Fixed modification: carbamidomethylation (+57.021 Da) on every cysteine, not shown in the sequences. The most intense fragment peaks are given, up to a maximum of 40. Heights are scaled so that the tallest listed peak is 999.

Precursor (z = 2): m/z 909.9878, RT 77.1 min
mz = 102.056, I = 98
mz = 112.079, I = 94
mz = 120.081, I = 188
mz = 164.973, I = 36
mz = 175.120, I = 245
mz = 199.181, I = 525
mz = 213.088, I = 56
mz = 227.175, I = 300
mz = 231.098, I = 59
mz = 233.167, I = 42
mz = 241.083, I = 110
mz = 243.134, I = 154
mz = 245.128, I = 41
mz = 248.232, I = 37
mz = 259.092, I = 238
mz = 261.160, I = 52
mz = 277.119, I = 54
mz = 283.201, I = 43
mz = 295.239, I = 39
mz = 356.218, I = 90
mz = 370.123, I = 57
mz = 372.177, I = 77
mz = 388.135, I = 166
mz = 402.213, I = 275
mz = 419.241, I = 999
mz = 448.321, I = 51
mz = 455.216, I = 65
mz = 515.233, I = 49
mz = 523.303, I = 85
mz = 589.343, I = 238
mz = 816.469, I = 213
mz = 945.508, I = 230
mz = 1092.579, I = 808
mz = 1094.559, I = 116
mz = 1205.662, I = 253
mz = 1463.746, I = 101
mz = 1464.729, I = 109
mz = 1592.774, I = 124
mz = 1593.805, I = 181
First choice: LIEEEIFENLGIPFR
Confidence: 0.99
Calculated mass: 1817.9564 Da
Cleavages seen: 9 of 14
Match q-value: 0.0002
From protein: Serine--tRNA ligase (serS, S6A8Q3)
Location: 303-317
Measured neutral mass: 1817.961 Da
Residues the ladder does not order: N9-L10, G11-I12, P13-F14
Fragment matches: 175.120 -> y1; 419.241 -> y3; 589.343 -> y5; 816.469 -> y7; 945.508 -> y8; 1092.579 -> y9; 1205.662 -> y10; 1463.746 -> y12; 1592.774 -> y13; 227.175 -> b2; 356.218 -> b3; 402.213 -> y3-NH3; 199.181 -> a2; 231.098 -> internal EE-CO; 241.083 -> internal EE-H2O; 243.134 -> internal IE; 245.128 -> internal PF; 259.092 -> internal EE; 261.160 -> internal IF; 277.119 -> internal FE; 370.123 -> internal EEE-H2O; 372.177 -> internal IEE; 388.135 -> internal EEE; 102.056 -> imm. E; 120.081 -> imm. F

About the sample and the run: Digest: trypsin. The data come from Q Exactive.